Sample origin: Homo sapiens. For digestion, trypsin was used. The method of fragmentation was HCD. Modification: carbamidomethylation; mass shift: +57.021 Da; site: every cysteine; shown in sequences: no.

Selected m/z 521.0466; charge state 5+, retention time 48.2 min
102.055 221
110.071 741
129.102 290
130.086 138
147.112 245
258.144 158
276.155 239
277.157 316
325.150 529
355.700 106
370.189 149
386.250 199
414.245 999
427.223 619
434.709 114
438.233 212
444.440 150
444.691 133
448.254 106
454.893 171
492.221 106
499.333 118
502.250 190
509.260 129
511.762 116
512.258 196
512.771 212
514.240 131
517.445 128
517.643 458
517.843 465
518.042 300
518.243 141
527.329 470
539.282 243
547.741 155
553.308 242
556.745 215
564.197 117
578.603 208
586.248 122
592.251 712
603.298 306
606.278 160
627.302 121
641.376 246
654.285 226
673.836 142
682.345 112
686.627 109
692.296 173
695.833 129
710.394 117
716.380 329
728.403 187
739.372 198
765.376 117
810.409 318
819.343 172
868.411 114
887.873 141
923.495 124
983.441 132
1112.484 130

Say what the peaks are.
{"147.112": "y1 +K", "553.308": "y4 +SRY", "277.157": "y4(2+)", "682.345": "y5 +E", "739.372": "y6 +G", "370.189": "y6(2+)", "868.411": "y7 +E", "434.709": "y7(2+)", "983.441": "y8 +D", "492.221": "y8(2+)", "1112.484": "y9 +E", "556.745": "y9(2+)", "606.278": "y10(2+) +V", "819.343": "y13(2+) +CEH", "887.873": "y14(2+) +H", "592.251": "y14(3+)", "654.285": "y16(3+) +SV", "692.296": "y17(3+) +N", "414.245": "b4", "527.329": "b5 +L", "641.376": "b6 +N", "728.403": "b7 +S", "627.302": "b11(2+)", "695.833": "b12(2+) +H", "578.603": "b15(3+) +VED", "129.102": "y1-H2O", "130.086": "y1-NH3", "547.741": "y9-H2O(2+)", "710.394": "b7-H2O", "355.700": "b7-H2O(2+)", "386.250": "a4", "499.333": "a5", "517.445": "precursor-H2O(5+)", "517.643": "precursor-NH3(5+)", "258.144": "internal VSA", "564.197": "internal HCEH", "102.055": "immonium E", "110.071": "immonium H", "517.843": "precursor-NH3(5+)+i", "518.042": "precursor-NH3(5+)+2i", "518.243": "precursor-NH3(5+)+3i"}

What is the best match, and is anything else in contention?
  RVSALNSVHCEHVEDEGESRYK (almost certain, 99%)

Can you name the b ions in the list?
b4, b5, b6, b7, b11, b12 and b15.

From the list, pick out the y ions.
y1, y4, y5, y6, y7, y8, y9, y10, y13, y14, y16 and y17.

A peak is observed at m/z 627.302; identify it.
Ion b11(2+) is the peak at m/z 627.302: the first 11 residues (RVSALNSVHCE), charge 2+.